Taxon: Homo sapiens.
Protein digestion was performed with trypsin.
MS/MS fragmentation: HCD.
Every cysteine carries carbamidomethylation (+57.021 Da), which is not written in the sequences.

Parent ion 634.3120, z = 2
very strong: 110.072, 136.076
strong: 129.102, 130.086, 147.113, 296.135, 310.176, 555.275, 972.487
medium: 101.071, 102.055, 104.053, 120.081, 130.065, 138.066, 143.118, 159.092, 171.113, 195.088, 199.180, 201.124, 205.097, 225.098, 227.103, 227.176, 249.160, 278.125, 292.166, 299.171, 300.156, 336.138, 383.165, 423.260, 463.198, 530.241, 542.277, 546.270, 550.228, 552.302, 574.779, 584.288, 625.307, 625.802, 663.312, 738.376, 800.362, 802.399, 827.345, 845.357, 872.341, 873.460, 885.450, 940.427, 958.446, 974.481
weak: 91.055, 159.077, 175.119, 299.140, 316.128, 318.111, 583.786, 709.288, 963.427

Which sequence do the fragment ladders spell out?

The precursor, m/z 634.3120 with charge state 2+, has neutral mass 1266.609 Da.

y-ion series, C-terminus onward, starting at 19.018 (water plus a proton):
y1 147.113: +128.095 = K
y2 310.176: +163.063 = Y
y3 423.260: +113.084 = L/I
y4 552.302: +129.042 = E
y5 738.376: +186.074 = W
y6 885.450: +147.074 = F
y7 972.487: +87.037 = S
Last y ion to MH+: 295.13 = a stretch of undetermined residues

b ions: N-terminus first, starting mass one proton (1.007):
b2 159.077: +158.070 = maybe A + S, or G + T; order not shown
b3 296.135: +137.058 = H
b4 383.165: +87.030 = S
b5 530.241: +147.076 = F
b7 845.357: +315.116 = maybe E + W; order not shown
b8 958.446: +113.089 = L/I
MH+ - H2O - last b ion: 291.16 = maybe K + Y; order not shown

These steps get as far as <gap 158.070>HSFWELYK, leaving the gaps open. Read L as L or I.

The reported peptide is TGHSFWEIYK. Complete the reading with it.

158.070 = TG (calculated 158.069)
Whole peptide: calculated 1266.603 Da, measured 1266.609.

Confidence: firm, 99%
Explained peaks: 102.06: Imm-E, 110.07: Imm-H, 120.08: Imm-F, 129.10: y1-H2O, 130.09: y1-NH3, 136.08: Imm-Y, 147.11: y1, 159.08: b2, 159.09: Imm-W, 195.09: internal GH, 225.10: internal HS, 278.13: b3-H2O, 292.17: y2-H2O, 296.14: b3, 310.18: y2, 316.13: internal WE, 383.17: b4, 423.26: y3, 463.20: internal FWE, 530.24: b5, 546.27: y8-H2O(2+), 550.23: internal SFWE, 552.30: y4, 555.28: y8(2+), 574.78: y9-H2O(2+), 583.79: y9(2+), 625.31: precursor-H2O(2+), 625.80: precursor-NH3(2+), 738.38: y5, 827.35: b7-H2O, 845.36: b7, 885.45: y6, 940.43: b8-H2O, 958.45: b8, 972.49: y7